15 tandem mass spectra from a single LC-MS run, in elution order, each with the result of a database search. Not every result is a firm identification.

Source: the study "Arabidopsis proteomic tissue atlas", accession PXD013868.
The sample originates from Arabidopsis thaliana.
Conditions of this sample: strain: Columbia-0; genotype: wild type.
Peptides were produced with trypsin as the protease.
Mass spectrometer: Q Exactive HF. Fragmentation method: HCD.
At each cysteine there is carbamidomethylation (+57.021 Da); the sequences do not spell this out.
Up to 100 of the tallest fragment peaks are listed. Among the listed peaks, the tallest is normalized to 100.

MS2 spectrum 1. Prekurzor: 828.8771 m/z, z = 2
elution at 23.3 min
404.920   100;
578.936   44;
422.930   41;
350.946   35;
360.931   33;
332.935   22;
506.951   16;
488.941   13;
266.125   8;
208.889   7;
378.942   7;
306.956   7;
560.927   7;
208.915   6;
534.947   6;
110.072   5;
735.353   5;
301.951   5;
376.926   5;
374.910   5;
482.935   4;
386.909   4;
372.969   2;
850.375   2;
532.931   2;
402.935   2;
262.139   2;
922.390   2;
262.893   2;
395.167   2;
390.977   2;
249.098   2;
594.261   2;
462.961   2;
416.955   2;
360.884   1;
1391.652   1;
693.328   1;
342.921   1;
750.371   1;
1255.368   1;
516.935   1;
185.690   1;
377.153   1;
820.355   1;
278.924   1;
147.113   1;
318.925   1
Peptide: HQEAQVNN[+0.9840]GVSTEDK
Assignment confidence: fairly confident, 90%
Mods: deamidation on N8 | Share of listed intensity explained: 8%
Peak identities:
imm. H	110.07
y1	147.11
b2-17	249.10
y2	262.14
b2	266.13
b3-18	377.15
b3	395.17
b5	594.26
b6	693.33
y7	735.35
p-17^2+	820.36
y8	850.38
b8	922.39

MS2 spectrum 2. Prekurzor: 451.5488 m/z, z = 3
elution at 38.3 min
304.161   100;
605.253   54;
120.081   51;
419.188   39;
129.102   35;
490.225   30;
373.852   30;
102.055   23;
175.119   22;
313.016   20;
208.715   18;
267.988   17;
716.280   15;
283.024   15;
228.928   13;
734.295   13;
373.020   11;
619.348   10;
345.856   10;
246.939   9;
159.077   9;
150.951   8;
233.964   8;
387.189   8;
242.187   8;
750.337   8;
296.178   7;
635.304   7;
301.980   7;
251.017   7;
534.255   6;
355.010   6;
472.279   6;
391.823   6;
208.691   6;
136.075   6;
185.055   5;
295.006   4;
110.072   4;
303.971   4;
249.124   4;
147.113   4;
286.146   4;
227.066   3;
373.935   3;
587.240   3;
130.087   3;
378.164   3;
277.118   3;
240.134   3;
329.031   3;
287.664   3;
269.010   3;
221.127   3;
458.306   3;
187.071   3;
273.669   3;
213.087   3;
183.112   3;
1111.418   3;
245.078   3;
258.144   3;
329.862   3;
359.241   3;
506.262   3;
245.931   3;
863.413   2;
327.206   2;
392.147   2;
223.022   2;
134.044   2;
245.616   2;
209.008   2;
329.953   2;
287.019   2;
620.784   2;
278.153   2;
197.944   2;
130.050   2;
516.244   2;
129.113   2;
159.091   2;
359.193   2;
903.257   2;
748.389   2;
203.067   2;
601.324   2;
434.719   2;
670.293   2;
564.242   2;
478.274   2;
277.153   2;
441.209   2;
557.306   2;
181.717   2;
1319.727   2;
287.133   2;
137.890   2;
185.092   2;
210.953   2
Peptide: IKETFEDADER
Assignment confidence: confident, 98%
Mods: none | Share of listed intensity explained: 53%
Peak identities:
imm. E	102.06
imm. F	120.08
imm. R	129.11
internal-DA-28	159.08
y1	175.12
internal-DA	187.07
internal-TF-28	221.13
internal-ED-18	227.07
internal-KE-18	240.13
b2	242.19
internal-ED	245.08
y4^2+	245.62
internal-TF	249.12
internal-KE	258.14
internal-FE	277.12
y2-17	287.13
y2	304.16
internal-KET	359.19
internal-ETF	378.16
internal-FED	392.15
y3	419.19
b4	472.28
y4	490.23
internal-KETF	506.26
b9-18^2+	516.24
y5-18	587.24
y5	605.25
b5	619.35
y6-18	716.28
y6	734.30
b6	748.39
b7	863.41

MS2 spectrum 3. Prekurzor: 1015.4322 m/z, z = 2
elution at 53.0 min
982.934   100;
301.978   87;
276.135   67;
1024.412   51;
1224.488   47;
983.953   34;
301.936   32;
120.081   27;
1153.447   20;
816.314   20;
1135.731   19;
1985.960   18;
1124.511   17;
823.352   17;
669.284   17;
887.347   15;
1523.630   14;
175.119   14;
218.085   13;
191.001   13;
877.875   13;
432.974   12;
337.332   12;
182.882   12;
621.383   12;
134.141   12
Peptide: FQTEGELAEHAM[+15.9949]NCGYR at M+1
Assignment confidence: confident, 99%
Mods: oxidation on M12 | Share of listed intensity explained: 60%
Peak identities:
imm. F	120.08
y1	175.12
b2	276.14
y5	669.28
y6	816.31
y7-64	823.35
y7	887.35
p-64^2+	982.93
y8	1024.41
b10-18	1124.51
y9	1153.45
y10	1224.49
y13	1523.63

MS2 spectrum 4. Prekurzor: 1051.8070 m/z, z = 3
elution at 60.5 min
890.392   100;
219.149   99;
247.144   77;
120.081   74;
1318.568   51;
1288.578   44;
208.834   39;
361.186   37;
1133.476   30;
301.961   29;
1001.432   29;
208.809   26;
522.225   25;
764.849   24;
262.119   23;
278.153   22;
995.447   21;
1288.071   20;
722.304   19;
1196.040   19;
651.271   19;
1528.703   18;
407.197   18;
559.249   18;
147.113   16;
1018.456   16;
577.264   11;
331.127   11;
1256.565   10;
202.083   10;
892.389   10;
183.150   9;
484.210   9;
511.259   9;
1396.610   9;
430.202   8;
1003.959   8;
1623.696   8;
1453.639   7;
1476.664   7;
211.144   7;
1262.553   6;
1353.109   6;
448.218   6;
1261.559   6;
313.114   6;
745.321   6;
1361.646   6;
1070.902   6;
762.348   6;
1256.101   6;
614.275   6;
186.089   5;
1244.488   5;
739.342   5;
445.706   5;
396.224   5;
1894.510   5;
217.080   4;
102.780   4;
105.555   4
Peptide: VFNSEGQTENRVDM[+15.9949]PLGQDQPAAEDEMK at M+2
Assignment confidence: fairly confident, 95%
Other possibilities: VFNSEGQTEN[+0.9840]RVDM[+15.9949]PLGQDQPAAEDEMK at M+1 (doubtful, 5%)
The extra dalton could be deamidation or an isotope peak.
Mods: oxidation on M14 | Share of listed intensity explained: 80%
Peak identities (first sequence):
imm. F	120.08
y1	147.11
internal-PL-28	183.15
internal-GQ	186.09
internal-NS	202.08
internal-PL	211.14
internal-SE	217.08
a2	219.15
b2	247.14
internal-FN	262.12
y2	278.15
internal-NSE-18	313.11
internal-NSE	331.13
b3	361.19
internal-PLGQ	396.22
y3	407.20
b4-18	430.20
y8^2+	445.71
b4	448.22
y4	522.23
b5-18	559.25
b5	577.26
y5	651.27
y6	722.30
b7-17	745.32
b7	762.35
y14^2+	764.85
y8	890.39
y9-17	1001.43
y9	1018.46
y10	1133.48
y11-17	1244.49
y11	1261.56
b11	1262.55
y23^2+	1288.07
y23^2+ M+1	1288.58
y12	1318.57
b12	1361.65
b13	1476.66
y14	1528.70
b14	1623.70

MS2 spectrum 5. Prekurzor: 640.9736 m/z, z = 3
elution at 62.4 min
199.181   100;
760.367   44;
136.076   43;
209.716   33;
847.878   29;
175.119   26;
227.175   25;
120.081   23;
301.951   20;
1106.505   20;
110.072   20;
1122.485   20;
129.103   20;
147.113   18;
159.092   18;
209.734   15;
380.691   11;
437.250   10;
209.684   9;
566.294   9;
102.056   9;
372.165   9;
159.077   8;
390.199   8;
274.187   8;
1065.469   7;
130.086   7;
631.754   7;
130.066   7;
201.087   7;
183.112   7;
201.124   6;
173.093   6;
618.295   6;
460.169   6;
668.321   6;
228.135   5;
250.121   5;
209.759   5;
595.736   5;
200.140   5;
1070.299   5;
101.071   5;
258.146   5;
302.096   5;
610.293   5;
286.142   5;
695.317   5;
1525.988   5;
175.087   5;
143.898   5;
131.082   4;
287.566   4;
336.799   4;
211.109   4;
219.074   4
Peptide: LIGTEGDIGSW[+31.9898]GHEYVR
Assignment confidence: fairly confident, 85%
Other possibilities: something unlisted (doubtful, 15%)
Mods: dioxidation on W11 | Share of listed intensity explained: 58% | Taxon: Arabidopsis thaliana
Peak identities:
imm. E	102.06
imm. H	110.07
internal-GT-28	131.08
imm. Y	136.08
internal-GT	159.08
imm. W	159.09
y1	175.12
a2	199.18
b2	227.18
internal-IGS	258.15
y2	274.19
internal-GDI	286.14
internal-EGD	302.10
y6^2+	380.69
y3	437.25
y4	566.29
y10^2+	618.30
b7-18	668.32
y12-18^2+	695.32
y6	760.37
y15^2+	847.88
y8	1065.47
y9	1122.49

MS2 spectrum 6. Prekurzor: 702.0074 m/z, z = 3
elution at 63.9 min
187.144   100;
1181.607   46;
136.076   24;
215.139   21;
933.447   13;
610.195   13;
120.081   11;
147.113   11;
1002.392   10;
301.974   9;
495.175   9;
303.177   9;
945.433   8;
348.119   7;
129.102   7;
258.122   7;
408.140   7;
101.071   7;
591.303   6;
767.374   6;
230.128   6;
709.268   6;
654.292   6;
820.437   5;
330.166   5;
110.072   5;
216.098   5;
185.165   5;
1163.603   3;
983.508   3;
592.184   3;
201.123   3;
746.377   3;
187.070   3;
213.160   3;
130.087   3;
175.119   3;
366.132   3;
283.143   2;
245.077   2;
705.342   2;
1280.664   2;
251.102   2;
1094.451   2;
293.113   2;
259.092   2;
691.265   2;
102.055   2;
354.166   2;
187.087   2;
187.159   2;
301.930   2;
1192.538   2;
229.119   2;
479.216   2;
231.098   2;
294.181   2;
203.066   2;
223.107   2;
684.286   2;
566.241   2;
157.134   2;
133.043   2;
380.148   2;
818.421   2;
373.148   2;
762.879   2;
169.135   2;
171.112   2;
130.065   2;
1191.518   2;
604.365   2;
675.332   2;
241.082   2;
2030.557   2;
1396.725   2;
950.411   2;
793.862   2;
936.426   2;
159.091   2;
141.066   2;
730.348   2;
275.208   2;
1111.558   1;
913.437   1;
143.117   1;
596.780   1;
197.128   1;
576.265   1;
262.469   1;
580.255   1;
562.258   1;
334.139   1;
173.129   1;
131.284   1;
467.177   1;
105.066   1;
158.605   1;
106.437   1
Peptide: TIDSYEDVPTYSEESLKK
Assignment confidence: confident, 99%
Mods: none | Share of listed intensity explained: 61%
Peak identities:
imm. E	102.06
y1-18	129.10
y1-17	130.09
imm. Y	136.08
y1	147.11
internal-SL-28	173.13
a2	187.14
b2-18	197.13
internal-SL	201.12
internal-DS	203.07
b2	215.14
internal-SY-28	223.11
internal-ID	229.12
internal-EE-28	231.10
internal-EE-18	241.08
internal-ED	245.08
internal-SY	251.10
internal-EE	259.09
y2	275.21
internal-YE	293.11
b3	330.17
internal-DSY-18	348.12
internal-DSY	366.13
internal-SYE	380.15
internal-YED	408.14
internal-IDSY	479.22
internal-DSYE	495.18
b5-18	562.26
b5	580.26
y10^2+	591.30
y5	604.37
y13^2+	762.88
y7	820.44
y16-18^2+	936.43
y16^2+	945.43
y8	983.51
y10-18	1163.60
y10	1181.61
y11	1280.66

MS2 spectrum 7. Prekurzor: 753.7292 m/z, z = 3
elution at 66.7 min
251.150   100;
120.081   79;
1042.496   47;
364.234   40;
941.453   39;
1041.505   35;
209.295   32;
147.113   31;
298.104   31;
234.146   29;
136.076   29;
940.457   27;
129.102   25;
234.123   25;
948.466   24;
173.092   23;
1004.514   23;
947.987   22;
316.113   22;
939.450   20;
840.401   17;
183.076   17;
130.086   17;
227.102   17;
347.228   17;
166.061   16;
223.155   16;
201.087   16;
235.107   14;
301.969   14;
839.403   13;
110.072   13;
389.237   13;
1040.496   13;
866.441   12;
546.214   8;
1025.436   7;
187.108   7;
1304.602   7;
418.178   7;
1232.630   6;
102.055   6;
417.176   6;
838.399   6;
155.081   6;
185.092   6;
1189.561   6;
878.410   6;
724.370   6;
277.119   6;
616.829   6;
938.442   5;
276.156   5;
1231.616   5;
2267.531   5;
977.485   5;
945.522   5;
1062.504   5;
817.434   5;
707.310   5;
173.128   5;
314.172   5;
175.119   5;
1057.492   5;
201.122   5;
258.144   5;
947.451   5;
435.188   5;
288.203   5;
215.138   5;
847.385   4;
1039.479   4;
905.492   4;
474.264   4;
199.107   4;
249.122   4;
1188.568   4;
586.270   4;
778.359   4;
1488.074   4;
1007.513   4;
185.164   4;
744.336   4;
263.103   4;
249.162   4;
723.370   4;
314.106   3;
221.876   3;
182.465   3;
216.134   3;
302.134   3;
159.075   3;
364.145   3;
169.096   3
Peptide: LHIYSVSGDNNLKEEAVLEK at M+1
Assignment confidence: fairly confident, 90%
Mods: none | Share of listed intensity explained: 30%
Peak identities:
imm. E	102.06
imm. H	110.07
y1-18	129.10
y1-17	130.09
imm. Y	136.08
y1	147.11
a2	223.16
b2	251.15
y2-18	258.14
y2	276.16
b3	364.23
y3	389.24
y7	817.43
y16^2+	866.44
y17-17^2+	939.45
y8	945.52
y18^2+	1004.51

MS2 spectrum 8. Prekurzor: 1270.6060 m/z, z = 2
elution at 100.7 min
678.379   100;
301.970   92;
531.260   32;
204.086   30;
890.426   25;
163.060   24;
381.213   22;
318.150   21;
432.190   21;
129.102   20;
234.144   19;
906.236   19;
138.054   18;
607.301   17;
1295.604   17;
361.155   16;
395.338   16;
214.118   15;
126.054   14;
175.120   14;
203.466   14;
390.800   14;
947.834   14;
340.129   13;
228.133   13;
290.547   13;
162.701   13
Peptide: GGVM[+15.9949]AVADGVSGWAEQDVDPSLFSK at M+2
Assignment confidence: fairly confident, 90%
Mods: oxidation on M4 | Share of listed intensity explained: 41%
Peak identities:
y1-18	129.10
b3	214.12
y2	234.14
internal-VM[+15.9949]A	318.15
b4	361.16
y3	381.21
b5	432.19
b6	531.26
y6	678.38

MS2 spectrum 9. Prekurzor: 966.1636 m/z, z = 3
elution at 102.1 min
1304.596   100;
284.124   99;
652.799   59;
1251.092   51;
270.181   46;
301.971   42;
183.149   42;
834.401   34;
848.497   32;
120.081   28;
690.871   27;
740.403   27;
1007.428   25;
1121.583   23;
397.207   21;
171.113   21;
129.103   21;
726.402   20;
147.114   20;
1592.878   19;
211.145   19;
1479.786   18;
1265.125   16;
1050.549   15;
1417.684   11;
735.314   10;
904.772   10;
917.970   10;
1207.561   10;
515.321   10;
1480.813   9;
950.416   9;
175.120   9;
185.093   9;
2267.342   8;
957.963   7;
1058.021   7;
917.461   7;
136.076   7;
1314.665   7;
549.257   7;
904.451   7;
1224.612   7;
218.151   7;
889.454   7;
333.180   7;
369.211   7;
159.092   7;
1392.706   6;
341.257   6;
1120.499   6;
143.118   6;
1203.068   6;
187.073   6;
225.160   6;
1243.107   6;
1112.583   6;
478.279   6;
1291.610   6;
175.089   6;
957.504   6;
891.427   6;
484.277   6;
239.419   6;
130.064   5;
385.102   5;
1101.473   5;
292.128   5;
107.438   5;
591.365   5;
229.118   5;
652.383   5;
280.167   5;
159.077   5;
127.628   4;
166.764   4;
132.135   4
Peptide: IGVVDSQW[+3.9949]IIHQVIPSLGSQGESEEGK
Assignment confidence: fairly confident, 85%
Other possibilities: something unlisted (doubtful, 15%)
Mods: oxidation to kynurenine on W8 | Share of listed intensity explained: 41%
Peak identities:
y1-18	129.10
a2	143.12
y1	147.11
imm. W	159.09
b2	171.11
b3	270.18
y3	333.18
internal-IHQV	478.28
b5	484.28
y5	549.26
y13^2+	652.80
b12^2+	690.87
y7	735.31
b13^2+	740.40
b8	889.45
y17^2+	891.43
y9	950.42
y10	1007.43
y11	1120.50
y12	1207.56
y13	1304.60
y14	1417.68
b13	1479.79
b14	1592.88

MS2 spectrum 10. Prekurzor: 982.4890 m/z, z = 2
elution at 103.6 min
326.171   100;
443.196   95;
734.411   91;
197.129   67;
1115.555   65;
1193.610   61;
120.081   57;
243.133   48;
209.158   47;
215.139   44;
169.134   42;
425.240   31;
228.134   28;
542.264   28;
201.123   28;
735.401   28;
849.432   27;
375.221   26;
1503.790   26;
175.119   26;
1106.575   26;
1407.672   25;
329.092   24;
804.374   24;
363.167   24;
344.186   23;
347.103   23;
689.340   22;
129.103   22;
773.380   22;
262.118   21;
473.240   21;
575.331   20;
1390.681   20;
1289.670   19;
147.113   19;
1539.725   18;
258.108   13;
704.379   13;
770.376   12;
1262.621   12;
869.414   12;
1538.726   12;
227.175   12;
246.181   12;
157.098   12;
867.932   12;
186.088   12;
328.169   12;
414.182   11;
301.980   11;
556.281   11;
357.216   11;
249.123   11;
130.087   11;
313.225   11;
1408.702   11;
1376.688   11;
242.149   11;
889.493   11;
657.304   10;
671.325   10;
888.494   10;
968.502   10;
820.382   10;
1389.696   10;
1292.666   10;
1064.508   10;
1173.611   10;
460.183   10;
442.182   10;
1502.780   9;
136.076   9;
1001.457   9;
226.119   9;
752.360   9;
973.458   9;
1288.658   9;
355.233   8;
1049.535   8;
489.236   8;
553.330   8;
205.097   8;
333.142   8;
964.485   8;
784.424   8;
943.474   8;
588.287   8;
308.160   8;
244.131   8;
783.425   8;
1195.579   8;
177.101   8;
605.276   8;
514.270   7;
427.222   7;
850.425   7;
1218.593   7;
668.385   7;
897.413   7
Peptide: DLPVMDVSGSLDPYVEVK at M+1
Assignment confidence: confident, 99%
Mods: none | Share of listed intensity explained: 41% | Taxon: Arabidopsis thaliana
Peak identities:
y1-18	129.10
y1-17	130.09
imm. Y	136.08
y1	147.11
a2	201.12
internal-VSG-18	226.12
internal-VSG	244.13
y2	246.18
b3-18	308.16
b3	326.17
internal-PVM	328.17
y3-18	357.22
y3	375.22
b4	425.24
internal-PVMD	443.20
internal-LDPY	489.24
internal-PVMDV	542.26
b5	556.28
y6	734.41
b7-18	752.36
b7	770.38
y7	849.43
y16^2+	867.93
p-17^2+	973.46
b10	1001.46
y9	1049.54
y10	1106.58
y11	1193.61
y12	1292.67
y13-18	1389.70
y13-17	1390.68
y13	1407.67
y14	1538.73
y14 M+1	1539.73

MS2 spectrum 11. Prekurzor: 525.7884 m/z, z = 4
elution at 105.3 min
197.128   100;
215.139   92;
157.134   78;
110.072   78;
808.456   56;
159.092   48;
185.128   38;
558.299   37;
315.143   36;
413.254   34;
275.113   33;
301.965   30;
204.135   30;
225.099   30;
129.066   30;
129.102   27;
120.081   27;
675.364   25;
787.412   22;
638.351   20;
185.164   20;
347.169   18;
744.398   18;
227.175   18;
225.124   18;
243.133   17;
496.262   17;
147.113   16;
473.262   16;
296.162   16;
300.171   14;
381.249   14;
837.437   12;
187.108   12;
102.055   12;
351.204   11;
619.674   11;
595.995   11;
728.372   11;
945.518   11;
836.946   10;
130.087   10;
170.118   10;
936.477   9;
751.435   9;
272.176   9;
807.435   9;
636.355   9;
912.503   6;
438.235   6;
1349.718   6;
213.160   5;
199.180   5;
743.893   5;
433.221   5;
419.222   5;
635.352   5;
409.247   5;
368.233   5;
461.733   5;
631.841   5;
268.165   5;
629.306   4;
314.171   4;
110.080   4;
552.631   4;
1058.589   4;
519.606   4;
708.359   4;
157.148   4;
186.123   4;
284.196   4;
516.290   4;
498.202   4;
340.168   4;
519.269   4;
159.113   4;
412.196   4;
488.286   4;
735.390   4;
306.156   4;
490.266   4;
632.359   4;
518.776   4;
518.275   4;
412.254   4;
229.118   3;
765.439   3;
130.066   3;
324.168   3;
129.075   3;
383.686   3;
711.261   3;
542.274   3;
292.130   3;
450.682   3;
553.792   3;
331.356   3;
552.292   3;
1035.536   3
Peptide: EIAIVSHSGFLHGLLSSFGK at M+1
Assignment confidence: confident, 99%
Mods: none | Share of listed intensity explained: 62%
Peak identities:
a1	102.06
imm. H	110.07
imm. F	120.08
y1-18	129.10
y1-17	130.09
y1	147.11
internal-IA-28	157.13
internal-IA	185.13
internal-IV-28	185.16
y2-18	186.12
y2-17	187.11
internal-LL-28	199.18
y2	204.14
internal-IV	213.16
a2	215.14
internal-SH	225.10
b2-18	225.12
internal-LL	227.18
b2	243.13
internal-AIV	284.20
internal-SGF	292.13
b3-18	296.16
internal-VSH-18	306.16
b3	314.17
internal-VSH	324.17
y3	351.20
b4-18	409.25
b8^2+	419.22
y4	438.24
y9^2+	473.26
y14^3+	496.26
y16^3+	558.30
y17^3+	596.00
y18^3+	619.67
y12^2+	631.84
y6	638.35
y13^2+	675.36
y14-17^2+	735.39
y14^2+	743.89
y14^2+ M+1	744.40
y7	751.44
y15^2+	787.41
y8	808.46
y16^2+	836.95
b8	837.44
y9	945.52
y10	1058.59
y13	1349.72

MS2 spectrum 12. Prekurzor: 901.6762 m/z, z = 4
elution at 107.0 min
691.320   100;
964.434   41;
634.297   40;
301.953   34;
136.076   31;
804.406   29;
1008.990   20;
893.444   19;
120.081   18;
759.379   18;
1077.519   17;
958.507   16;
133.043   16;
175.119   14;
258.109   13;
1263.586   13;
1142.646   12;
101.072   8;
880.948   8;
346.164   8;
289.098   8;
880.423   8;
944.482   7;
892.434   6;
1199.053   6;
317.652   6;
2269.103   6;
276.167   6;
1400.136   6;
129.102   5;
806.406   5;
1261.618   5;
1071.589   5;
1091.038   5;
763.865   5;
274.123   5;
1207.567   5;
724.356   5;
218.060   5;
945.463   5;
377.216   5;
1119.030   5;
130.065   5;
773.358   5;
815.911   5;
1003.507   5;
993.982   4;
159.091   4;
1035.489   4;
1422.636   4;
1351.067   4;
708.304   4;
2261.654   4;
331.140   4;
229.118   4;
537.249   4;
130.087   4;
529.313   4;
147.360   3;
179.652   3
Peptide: DTLWHSSAHILGQALEQEYGCQLCIGPCTTR at M+2
Assignment confidence: confident, 98%
Mods: only the fixed ones | Share of listed intensity explained: 64%
Peak identities:
imm. Q	101.07
imm. C(cam)	133.04
imm. Y	136.08
imm. W	159.09
y1	175.12
internal-GC	218.06
internal-EQ	258.11
internal-LC	274.12
y2	276.17
internal-CQ	289.10
y5^2+	317.65
y6^2+	346.16
y3	377.22
y4	537.25
y5	634.30
y6	691.32
b14^2+	759.38
y7	804.41
b15^2+	815.91
b17^2+	944.48
y8	964.43
b18^2+	1008.99
y9	1077.52
b20^2+	1119.03
b21^2+	1199.05
b11	1261.62
y12	1422.64

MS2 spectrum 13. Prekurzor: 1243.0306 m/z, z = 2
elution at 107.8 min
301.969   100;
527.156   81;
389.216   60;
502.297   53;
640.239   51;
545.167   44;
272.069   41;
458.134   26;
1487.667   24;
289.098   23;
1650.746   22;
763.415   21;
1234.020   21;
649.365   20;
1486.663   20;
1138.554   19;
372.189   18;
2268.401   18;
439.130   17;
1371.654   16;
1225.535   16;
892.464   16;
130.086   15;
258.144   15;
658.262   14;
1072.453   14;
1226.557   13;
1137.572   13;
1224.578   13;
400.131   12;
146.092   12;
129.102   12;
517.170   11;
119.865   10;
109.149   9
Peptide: QCEGSLCYDFSNMENFLNQK at M+1
Assignment confidence: fairly confident, 90%
Mods: only the fixed ones | Share of listed intensity explained: 56%
Peak identities:
y1-18	129.10
y1-17	130.09
y2-17	258.14
b2-17	272.07
b2	289.10
y3-17	372.19
y3	389.22
b3-18	400.13
internal-CYD	439.13
b4-17	458.13
y4	502.30
b5-17	545.17
y5	649.37
b6-17	658.26
y6	763.42
y7	892.46
y10	1224.58
p-17^2+	1234.02
y11	1371.65
y12	1486.66
y12 M+1	1487.67

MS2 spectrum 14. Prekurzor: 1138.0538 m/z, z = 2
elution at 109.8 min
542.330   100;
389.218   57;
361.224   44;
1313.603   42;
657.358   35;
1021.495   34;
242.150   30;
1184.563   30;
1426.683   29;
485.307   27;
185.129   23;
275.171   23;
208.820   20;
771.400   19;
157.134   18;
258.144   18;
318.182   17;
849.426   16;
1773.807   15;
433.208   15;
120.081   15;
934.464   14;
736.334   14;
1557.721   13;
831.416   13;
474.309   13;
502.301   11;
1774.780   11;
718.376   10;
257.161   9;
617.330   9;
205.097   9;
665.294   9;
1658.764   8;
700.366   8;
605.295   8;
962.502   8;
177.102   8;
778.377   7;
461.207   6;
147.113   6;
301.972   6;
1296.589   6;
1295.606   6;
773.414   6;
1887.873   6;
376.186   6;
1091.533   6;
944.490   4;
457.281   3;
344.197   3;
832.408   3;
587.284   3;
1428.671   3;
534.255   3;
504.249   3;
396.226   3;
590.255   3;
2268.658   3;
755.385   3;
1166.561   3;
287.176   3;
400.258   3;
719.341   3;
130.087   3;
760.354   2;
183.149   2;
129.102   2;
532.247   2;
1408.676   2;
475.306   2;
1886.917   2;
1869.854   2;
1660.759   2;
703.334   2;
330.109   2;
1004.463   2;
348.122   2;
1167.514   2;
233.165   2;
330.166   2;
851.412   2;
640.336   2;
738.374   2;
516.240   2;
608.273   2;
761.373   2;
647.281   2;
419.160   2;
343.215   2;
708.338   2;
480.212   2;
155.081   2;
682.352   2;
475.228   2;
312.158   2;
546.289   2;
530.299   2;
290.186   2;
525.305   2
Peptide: AIGFIDTMIEYSYNN[+0.9840]GPIQK
Assignment confidence: confident, 99%
Mods: deamidation on N15 | Share of listed intensity explained: 82%
Peak identities:
imm. F	120.08
y1-18	129.10
y1-17	130.09
y1	147.11
internal-GP	155.08
a2	157.13
internal-GF-28	177.10
b2	185.13
internal-GF	205.10
b3	242.15
y2-18	257.16
y2-17	258.14
y2	275.17
internal-IDT-18	312.16
internal-IGF	318.18
internal-DTM-18	330.11
internal-IDT	330.17
internal-DTM	348.12
a4	361.22
internal-FID	376.19
b4	389.22
internal-GPIQ	396.23
internal-GFID	433.21
internal-IDTM	461.21
a5	474.31
y4	485.31
b5	502.30
y5-17	525.31
y5	542.33
b6	617.33
y6-17	640.34
y6	657.36
b7-18	700.37
b7	718.38
y7	771.40
b8-18	831.42
b8	849.43
y8	934.46
b9-18	944.49
b9	962.50
y9-17	1004.46
y9	1021.50
b10	1091.53
y10-18	1166.56
y10	1184.56
y11-17	1296.59
y11	1313.60
y12-18	1408.68
y12	1426.68
y13	1557.72
y14	1658.76
y15	1773.81
b17-18	1869.85

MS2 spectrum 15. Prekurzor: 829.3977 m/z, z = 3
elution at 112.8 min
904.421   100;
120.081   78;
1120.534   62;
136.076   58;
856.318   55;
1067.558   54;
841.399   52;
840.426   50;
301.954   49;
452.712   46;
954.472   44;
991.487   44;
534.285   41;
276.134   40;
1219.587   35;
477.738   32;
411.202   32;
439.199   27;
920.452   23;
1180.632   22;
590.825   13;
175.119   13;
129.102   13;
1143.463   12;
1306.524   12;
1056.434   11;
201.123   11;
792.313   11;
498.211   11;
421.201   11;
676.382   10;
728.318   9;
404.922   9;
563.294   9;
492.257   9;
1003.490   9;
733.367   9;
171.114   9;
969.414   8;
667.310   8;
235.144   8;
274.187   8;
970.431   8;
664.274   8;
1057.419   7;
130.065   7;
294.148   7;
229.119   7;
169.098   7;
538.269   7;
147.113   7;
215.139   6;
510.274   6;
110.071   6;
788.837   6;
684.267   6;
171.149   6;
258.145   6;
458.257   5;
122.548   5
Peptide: HAM[+15.9949]DLSGLLLLYSSLGDADGM[+31.9898]MK
Assignment confidence: tentative, 45%
Other possibilities: HAM[+15.9949]DLSGLLLLYSSLGDADGMM[+31.9898]K (tentative, 40%)
The fragments leave the site open.
Peak identities (first sequence):
imm. H	110.07
y1-18	129.10
imm. Y	136.08
y1	147.11
internal-LSG	258.15
b8^2+	421.20
b9^2+	477.74
y4	498.21
b10^2+	534.29
b11^2+	590.83
y6	684.27
b8	841.40
y8	856.32
b9	954.47
y9	969.41
y10	1056.43
b10	1067.56
y11	1143.46
b11	1180.63
y12	1306.52